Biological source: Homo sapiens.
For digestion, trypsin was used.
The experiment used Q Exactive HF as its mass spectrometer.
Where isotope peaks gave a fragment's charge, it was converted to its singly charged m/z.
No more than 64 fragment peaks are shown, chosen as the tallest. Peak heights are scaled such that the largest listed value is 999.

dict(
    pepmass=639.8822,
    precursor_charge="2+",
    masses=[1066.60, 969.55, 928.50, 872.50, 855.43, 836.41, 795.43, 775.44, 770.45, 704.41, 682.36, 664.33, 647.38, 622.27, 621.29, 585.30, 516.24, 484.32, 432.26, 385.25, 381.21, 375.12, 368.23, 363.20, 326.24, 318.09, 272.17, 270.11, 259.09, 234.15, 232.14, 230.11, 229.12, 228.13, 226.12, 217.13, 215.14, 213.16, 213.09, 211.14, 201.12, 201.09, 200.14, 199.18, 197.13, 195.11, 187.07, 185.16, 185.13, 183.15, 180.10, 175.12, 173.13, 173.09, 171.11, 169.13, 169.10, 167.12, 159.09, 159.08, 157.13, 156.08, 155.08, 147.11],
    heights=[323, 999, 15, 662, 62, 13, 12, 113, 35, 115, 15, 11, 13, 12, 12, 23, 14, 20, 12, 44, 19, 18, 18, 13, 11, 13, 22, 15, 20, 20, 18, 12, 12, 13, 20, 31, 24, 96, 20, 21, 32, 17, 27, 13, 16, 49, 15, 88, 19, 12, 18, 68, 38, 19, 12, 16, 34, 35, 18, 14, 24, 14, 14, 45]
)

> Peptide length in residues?
Length: 12 residues.

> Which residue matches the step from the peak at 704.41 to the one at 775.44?
The gap amounts to 71.03; the matching residue is alanine (A) at residue mass 71.04.

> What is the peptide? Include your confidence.
VLPPPAGYVPIR (very high, 99%)

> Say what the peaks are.
internal PP-28 167.12; internal PA 169.10; internal VP-28 169.13; y1 175.12; internal LP-28 183.15; a2 185.16; internal PP 195.11; internal VP 197.13; internal LP 211.14; b2 213.16; internal PAG 226.12; internal PPPA 363.20; y3-17 368.23; y3 385.25; y4 484.32; internal PPAGYV 585.30; y5 647.38; y6 704.41; y7 775.44; b8 795.43; y8 872.50; y9 969.55; y10 1066.60

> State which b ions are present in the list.
b2 and b8.

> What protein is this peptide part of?
Splicing factor 3B subunit 1 (SF3B1, O75533), residues 414 to 425.

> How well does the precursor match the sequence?
Calculation gives m/z 639.8821, hence an error of +0.2 ppm.

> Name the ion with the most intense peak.
The ion observed at m/z 969.55 is y9. It represents the last 9 residues (PPAGYVPIR), charge 1+.